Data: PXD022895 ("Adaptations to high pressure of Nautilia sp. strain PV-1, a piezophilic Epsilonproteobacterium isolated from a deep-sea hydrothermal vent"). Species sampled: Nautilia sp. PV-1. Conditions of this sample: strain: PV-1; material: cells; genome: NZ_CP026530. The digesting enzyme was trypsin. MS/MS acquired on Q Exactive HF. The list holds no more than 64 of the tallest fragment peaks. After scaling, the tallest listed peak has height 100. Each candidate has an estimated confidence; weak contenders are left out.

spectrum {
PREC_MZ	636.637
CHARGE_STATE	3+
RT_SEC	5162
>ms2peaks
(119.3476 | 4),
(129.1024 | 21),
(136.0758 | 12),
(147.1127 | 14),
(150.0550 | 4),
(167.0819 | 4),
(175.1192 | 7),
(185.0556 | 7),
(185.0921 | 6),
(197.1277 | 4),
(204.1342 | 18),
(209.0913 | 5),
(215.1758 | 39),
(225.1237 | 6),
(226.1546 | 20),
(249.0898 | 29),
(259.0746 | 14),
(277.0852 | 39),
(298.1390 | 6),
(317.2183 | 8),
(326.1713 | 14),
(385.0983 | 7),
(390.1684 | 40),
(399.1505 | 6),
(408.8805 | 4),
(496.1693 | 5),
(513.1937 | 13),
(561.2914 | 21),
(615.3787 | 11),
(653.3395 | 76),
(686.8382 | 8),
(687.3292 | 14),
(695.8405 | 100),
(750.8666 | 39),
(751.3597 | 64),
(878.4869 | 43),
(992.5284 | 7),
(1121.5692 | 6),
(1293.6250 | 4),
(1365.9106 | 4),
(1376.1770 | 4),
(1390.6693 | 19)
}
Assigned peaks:
y1 +R 175.1192
y5 653.3395
y7 +PK 878.4869
y8 +N 992.5284
y9 +E 1121.5692
y9^2 561.2914
y11 +GD 1293.6250
y12 +P 1390.6693
y12^2 695.8405
b2 +M[Oxidation]E 277.0852
b3 +I 390.1684
y12-H2O^2 686.8382
y12-NH3^2 687.3292
y13-H2O^2 750.8666
y13-NH3^2 751.3597
b2-H2O 259.0746
b3-CH4SO 326.1713
a2 249.0898
int PK 226.1546
int PGDE 399.1505
int PGDEN 513.1937
Best match: M[Oxidation]EIQPGDENPKPFSFR [0.99]
Mods: oxidation on M1
Molecular formula: C84H126N22O27S
Backbone bonds with an ion: 9 of 15
From protein: tRNA uridine 5-carboxymethylaminomethyl modification enzyme MnmG (mnmG, B9L7W7)
Position in protein: 212-227
Precursor neutral mass: 1906.889 Da
Order not shown by the fragments: M1-E2, G6-D7, P10-K11, P12-F15